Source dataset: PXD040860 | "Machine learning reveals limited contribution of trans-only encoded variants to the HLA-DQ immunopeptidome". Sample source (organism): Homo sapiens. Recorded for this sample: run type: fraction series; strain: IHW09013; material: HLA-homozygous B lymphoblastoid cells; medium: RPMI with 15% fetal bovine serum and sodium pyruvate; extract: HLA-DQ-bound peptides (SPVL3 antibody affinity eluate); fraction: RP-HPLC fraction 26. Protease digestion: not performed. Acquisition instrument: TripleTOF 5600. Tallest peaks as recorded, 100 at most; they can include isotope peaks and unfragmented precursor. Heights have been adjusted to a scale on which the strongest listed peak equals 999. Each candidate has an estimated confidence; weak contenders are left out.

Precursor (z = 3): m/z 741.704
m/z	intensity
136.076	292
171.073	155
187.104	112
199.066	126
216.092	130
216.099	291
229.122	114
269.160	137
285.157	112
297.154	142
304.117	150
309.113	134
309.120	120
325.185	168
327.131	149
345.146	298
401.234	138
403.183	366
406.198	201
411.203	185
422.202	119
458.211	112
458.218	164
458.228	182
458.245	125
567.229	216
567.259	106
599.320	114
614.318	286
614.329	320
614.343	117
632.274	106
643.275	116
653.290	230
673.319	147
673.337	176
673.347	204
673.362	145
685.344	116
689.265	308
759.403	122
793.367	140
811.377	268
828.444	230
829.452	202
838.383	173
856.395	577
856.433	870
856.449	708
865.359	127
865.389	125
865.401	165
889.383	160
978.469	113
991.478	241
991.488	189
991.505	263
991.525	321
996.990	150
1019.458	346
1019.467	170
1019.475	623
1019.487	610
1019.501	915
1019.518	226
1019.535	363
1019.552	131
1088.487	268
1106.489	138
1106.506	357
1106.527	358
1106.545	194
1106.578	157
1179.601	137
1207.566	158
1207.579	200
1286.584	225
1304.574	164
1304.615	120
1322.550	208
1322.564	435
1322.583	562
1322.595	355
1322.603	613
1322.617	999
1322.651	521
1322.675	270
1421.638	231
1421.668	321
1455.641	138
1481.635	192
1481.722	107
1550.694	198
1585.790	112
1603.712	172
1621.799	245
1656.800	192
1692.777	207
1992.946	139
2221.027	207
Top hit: [Acetyl]-SSQIRQNYSTDVEAAVNSLV
P(correct): 99%
Explained intensity: 32%
From protein: Ferritin light chain (FTL, P02792)
Species: Homo sapiens
Measured neutral mass: 2222.090 Da
Stretches of unproven order: S1-Q3, V16-S18, L19-V20
Labelled peaks: 136.076 Imm-Y; 199.066 b2-H2O; 285.157 internal-AVN; 304.117 internal-STD; 327.131 b3-H2O; 345.146 b3; 403.183 internal-STDV; 458.228 b4; 614.329 b5; 653.290 b11-NH3^2; 811.377 b14^2; 828.444 a7; 829.452 a7 M+1; 838.383 b15-NH3^2; 856.433 b7; 991.505 a8; 996.990 b18^2; 1019.487 b8; 1088.487 b9-H2O; 1106.527 b9; 1207.566 b10; 1304.574 b11-H2O; 1322.595 b11; 1421.668 b12; 1481.722 y14; 1550.694 b13; 1603.712 b14-H2O; 1621.799 b14; 1692.777 b15; 1992.946 b18